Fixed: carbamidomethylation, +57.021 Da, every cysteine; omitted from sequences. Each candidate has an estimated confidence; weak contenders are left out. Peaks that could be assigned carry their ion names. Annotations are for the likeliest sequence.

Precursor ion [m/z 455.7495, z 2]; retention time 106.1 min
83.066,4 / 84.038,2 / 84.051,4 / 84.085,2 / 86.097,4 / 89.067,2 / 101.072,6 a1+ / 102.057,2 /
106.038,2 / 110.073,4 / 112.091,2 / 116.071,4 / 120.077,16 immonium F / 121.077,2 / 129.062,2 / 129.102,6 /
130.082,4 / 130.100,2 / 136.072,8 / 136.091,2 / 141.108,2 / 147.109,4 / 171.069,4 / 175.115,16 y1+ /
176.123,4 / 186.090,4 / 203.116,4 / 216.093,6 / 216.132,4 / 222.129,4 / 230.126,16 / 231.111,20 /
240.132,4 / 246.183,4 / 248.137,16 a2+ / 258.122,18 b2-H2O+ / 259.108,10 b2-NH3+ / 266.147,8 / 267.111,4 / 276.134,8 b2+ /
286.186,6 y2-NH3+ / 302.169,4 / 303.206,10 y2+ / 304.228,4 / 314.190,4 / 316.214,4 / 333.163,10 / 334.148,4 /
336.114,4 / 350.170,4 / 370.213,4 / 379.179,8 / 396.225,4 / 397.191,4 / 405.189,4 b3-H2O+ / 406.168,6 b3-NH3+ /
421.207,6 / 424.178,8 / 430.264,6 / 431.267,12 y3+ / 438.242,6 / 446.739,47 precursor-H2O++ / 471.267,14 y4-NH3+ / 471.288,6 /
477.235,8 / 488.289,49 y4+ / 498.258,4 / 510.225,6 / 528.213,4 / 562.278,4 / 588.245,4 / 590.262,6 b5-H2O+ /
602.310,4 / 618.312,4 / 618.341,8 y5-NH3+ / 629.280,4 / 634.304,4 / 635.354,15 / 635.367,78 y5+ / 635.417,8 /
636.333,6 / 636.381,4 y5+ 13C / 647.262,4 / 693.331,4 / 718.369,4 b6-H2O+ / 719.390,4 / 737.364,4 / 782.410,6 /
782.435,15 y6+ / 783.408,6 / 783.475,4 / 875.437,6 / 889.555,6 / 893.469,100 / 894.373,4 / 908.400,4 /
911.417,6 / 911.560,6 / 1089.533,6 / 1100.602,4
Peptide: QFFGQKR
ID confidence: 99%
Modifications: none
Chemical formula: C42H63N13O10
Theoretical neutral mass: 909.4821 Da
Matched intensity: 42%
Cleavages seen: 6 of 6
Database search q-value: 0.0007
Observed mass: 909.484 Da
Residues whose order the peaks leave open: none

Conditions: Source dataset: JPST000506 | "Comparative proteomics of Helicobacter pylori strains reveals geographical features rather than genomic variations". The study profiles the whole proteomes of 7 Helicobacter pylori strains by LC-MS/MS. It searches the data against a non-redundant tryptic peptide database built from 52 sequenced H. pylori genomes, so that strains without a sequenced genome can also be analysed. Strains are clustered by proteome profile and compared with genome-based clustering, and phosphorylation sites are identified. Proteolytic enzyme: trypsin.